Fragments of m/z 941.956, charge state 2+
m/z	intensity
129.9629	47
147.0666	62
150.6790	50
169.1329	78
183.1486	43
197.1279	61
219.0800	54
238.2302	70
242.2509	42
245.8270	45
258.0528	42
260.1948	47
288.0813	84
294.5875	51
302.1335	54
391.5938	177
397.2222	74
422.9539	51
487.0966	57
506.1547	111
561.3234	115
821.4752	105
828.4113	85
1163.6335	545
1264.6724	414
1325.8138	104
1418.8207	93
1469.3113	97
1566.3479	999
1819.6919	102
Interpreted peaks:
  260.1948 y2
  561.3234 y5
  821.4752 y7
  1163.6335 y11
  1264.6724 y12
  219.0800 b2
  506.1547 b5
  288.0813 int DGD
  302.1335 int TEA
Proposed peptide: MSDGDLTGAVDLFTEAIK
Assignment confidence: very likely, 90%
Elemental formula: C81H131N19O30S; Intensity explained: 39%; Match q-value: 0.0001; Measured neutral mass: 1881.897 Da; Stretches of unproven order: M1-S2, D3-D5, G8-D11, L12-F13, T14-A16, I17-K18

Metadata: Taxonomy: Schistosoma mansoni. Proteins were proteolysed with trypsin. The instrument used was Q Exactive HF.